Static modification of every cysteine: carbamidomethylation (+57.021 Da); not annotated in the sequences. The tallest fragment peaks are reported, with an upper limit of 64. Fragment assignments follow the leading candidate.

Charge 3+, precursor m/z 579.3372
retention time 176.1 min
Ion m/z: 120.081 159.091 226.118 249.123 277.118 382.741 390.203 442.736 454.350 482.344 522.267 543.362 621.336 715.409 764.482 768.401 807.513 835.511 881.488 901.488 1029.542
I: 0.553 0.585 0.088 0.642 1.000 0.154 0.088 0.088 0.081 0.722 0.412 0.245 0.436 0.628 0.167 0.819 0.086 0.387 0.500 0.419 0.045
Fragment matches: b4 = 482.344, y7 = 715.409, Imm-W = 159.091, y8 = 901.488, b8 = 835.511, y5 = 543.362, b7 = 764.482, b7++ = 382.741, PQ internal = 226.118, y8-NH3++ = 442.736, a8 = 807.513, a4 = 454.350, y10 = 1029.542
Proposed peptides:
1. RLLVPQGAWGDALIAR - 65%
2. RLLVPQGAWGDALLAR - 20%
The I/L forms fit the peaks equally well.

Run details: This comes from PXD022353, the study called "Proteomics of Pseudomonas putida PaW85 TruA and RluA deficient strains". Origin (species): Pseudomonas putida KT2440. Protease for the digest: trypsin. Acquisition was done on LTQ Orbitrap XL.